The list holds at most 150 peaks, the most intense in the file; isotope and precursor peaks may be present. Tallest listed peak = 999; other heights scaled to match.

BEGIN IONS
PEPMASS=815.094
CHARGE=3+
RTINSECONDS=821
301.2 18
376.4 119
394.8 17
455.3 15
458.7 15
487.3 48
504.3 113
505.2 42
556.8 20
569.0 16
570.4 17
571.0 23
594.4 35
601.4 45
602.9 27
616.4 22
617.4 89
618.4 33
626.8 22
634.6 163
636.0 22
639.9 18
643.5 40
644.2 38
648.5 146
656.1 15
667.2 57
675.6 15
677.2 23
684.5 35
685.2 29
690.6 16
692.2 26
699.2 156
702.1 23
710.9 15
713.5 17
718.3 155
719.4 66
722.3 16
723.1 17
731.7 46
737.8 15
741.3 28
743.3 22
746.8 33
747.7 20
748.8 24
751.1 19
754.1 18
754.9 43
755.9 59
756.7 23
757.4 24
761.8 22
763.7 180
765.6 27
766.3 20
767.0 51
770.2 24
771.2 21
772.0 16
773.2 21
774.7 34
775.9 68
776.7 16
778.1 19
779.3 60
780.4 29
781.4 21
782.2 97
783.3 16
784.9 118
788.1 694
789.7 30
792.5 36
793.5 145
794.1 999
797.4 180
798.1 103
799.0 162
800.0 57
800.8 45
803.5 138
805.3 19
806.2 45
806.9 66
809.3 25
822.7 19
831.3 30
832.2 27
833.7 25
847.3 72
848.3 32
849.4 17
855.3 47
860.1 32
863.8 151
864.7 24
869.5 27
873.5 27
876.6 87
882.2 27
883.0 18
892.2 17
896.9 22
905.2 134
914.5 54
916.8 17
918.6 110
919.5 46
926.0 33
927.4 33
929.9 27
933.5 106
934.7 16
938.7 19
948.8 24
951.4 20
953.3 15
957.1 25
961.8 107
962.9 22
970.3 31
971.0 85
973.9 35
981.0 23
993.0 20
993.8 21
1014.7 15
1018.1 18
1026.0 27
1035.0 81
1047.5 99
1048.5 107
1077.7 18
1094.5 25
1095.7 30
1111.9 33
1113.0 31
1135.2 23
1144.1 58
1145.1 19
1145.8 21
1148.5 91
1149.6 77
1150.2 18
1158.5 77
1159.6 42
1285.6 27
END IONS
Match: [+229.1629]-VM[+15.9949]GGQSAGPQHTEAETIQK[+229.1629], probability 99%
Theoretical neutral mass: 2442.2579 Da
Intensity explained: 30%
Bond coverage: 10 of 18
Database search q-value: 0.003
Source protein: General vesicular transport factor p115 (Uso1, Q9Z1Z0)
Order not shown by the fragments: V1-A7, P9-Q10, E15-T16
Peak annotations:
376.4  y(1) +K[+229.1629]
504.3  y(2) +Q
617.4  y(3) +I
918.6  y(6) +AET
1047.5  y(7) +E
1148.5  y(8) +T
1285.6  y(9) +H
784.9  y(12)++ +GPQ
876.6  b(7)
933.5  b(8) +G
1158.5  b(10) +PQ
648.5  b(11)++ +H
699.2  b(12)++ +T
763.7  b(13)++ +E
799.0  b(14)++ +A
1035.0  b(18)++
634.6  y(9)-H2O++
961.8  b(17)-H2O++
718.3  b(5) or y(4)
863.8  y(14)++ or b(15)++
618.4  y(3) iso1
919.5  y(6) iso1
934.7  b(8) iso1
1149.6  y(8) iso1
1159.6  b(10) iso1

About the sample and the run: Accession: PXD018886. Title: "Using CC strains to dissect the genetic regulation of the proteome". Material from Mus musculus was analysed. Recorded for this sample: material: liver; strain: Collaborative Cross inbred strains (mixed); mixed: 10 Collaborative Cross mice of both sexes plus pooled reference channel. For digestion, trypsin was used. MS2 spectra: CID, acquired on Orbitrap Fusion Lumos. The fragment scans are low resolution (about ±0.5 m/z).